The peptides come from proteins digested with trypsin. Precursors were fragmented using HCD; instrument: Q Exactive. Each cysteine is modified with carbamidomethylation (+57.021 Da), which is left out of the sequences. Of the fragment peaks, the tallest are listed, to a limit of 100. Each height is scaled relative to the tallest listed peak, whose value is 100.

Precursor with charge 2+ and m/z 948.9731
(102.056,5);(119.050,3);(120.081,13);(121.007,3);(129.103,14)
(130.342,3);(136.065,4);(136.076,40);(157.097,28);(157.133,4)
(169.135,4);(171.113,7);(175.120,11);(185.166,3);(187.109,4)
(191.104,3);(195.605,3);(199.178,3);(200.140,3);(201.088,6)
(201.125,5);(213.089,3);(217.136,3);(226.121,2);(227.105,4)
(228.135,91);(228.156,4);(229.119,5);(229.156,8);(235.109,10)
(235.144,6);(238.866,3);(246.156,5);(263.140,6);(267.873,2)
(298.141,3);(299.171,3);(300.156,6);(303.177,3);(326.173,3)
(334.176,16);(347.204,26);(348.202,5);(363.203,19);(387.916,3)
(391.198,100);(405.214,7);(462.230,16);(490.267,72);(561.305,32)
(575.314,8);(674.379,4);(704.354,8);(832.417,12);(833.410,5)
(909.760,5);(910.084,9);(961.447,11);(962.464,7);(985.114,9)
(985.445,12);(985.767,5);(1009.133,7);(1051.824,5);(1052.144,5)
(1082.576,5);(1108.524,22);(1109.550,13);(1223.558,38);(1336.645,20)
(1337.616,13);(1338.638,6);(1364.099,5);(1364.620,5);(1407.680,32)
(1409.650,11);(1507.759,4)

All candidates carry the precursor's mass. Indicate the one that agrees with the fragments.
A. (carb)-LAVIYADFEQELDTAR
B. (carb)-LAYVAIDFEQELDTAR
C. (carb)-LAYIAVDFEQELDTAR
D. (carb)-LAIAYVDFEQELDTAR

B, (carb)-LAYVAIDFEQELDTAR. b and y ions with a match: 13 for A, 18 for B, 14 for C and 13 for D.

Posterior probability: 0.90
Peak annotations: 102.056: imm. E, 120.081: imm. F, 129.103: a1, 136.076: imm. Y, 157.097: b1, 171.113: internal VA, 175.120: y1, 200.140: a2, 201.125: internal ID-CO, 228.135: b2, 229.119: internal ID, 235.109: internal AY, 235.144: internal YV-CO, 246.156: y2, 263.140: internal YV, 300.156: internal AID, 334.176: internal AYV, 347.204: y3, 363.203: a3, 391.198: b3, 405.214: internal AYVA, 462.230: y4, 490.267: b4, 561.305: b5, 575.314: y5, 674.379: b6, 704.354: y6, 832.417: y7, 961.447: y8, 1108.524: y9, 1223.558: y10, 1336.645: y11, 1407.680: y12